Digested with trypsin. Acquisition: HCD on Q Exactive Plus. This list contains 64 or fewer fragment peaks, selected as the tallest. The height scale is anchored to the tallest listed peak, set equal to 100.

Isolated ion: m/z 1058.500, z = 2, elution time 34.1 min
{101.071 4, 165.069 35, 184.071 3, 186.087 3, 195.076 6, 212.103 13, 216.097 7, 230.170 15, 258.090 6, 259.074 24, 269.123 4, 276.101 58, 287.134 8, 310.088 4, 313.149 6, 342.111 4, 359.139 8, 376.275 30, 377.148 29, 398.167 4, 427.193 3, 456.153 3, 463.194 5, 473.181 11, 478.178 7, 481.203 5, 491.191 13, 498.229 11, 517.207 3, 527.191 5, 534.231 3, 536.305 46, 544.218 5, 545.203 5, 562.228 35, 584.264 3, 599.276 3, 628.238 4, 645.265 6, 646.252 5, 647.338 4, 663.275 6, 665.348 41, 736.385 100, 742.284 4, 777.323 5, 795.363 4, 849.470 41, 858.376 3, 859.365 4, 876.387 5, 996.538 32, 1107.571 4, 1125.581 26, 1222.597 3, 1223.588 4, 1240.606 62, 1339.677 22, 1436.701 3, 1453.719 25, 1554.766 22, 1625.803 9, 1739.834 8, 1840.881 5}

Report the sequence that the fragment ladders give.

Since the precursor at m/z 1058.500 has charge 2+, its neutral mass is 2114.985 Da.

y series from the C-terminal end, starting value H2O + H+ (19.018):
y1 376.275: +357.257 = K(+229.16)
y2 536.305: +160.030 = C(+57.02)
y3 665.348: +129.043 = E
y4 736.385: +71.037 = A
y5 849.470: +113.085 = L/I
y6 996.538: +147.068 = F
y7 1125.581: +129.043 = E
y8 1240.606: +115.025 = D
y9 1339.677: +99.071 = V
y10 1453.719: +114.042 = N
y11 1554.766: +101.047 = T
y12 1625.803: +71.037 = A
y13 1739.834: +114.031 = N
y14 1840.881: +101.047 = T
Subtract the last y ion from the whole peptide (MH+): 275.11 = a mass that would fit F + Q, or M(+15.99) + Q

Stepping through the b ions from the N-terminus, beginning from a proton (1.007):
b2 276.101: +275.094 = a mass that would fit M(+15.99) + Q
b3 377.148: +101.047 = T
b4 491.191: +114.043 = N
b5 562.228: +71.037 = A
b6 663.275: +101.047 = T
b7 777.323: +114.048 = N
b8 876.387: +99.064 = V

From these steps alone: [275.094]TNATNVDEFLAEC(cam)K(tmt). L stands for leucine or isoleucine, which have the same mass.

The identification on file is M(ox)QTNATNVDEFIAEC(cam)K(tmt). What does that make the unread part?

275.094 = M(ox)Q (calculated 275.094)
Calculated mass 2114.982 Da; observed 2114.985 Da.

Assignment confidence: secure
Marked peaks: 376.275 is y1 | 536.305 is y2 | 665.348 is y3 | 736.385 is y4 | 849.470 is y5 | 996.538 is y6 | 1125.581 is y7 | 1240.606 is y8 | 1339.677 is y9 | 1453.719 is y10 | 1554.766 is y11 | 1625.803 is y12 | 1739.834 is y13 | 1840.881 is y14 | 276.101 is b2 | 377.148 is b3 | 491.191 is b4 | 562.228 is b5 | 663.275 is b6 | 777.323 is b7 | 876.387 is b8 | 647.338 is y3-18 | 1107.571 is y7-18 | 1222.597 is y8-18 | 1223.588 is y8-17 | 1436.701 is y10-17 | 212.103 is b2-64 | 258.090 is b2-18 | 259.074 is b2-17 | 313.149 is b3-64 | 359.139 is b3-18 | 427.193 is b4-64 | 473.181 is b4-18 | 498.229 is b5-64 | 544.218 is b5-18 | 545.203 is b5-17 | 599.276 is b6-64 | 645.265 is b6-18 | 646.252 is b6-17 | 858.376 is b8-18 | 859.365 is b8-17 | 463.194 is a4 | 534.231 is a5 | 186.087 is int. NA | 216.097 is int. TN | 269.123 is int. TNA-18 | 287.134 is int. TNA | 101.071 is immonium Q | 230.170 is tag ion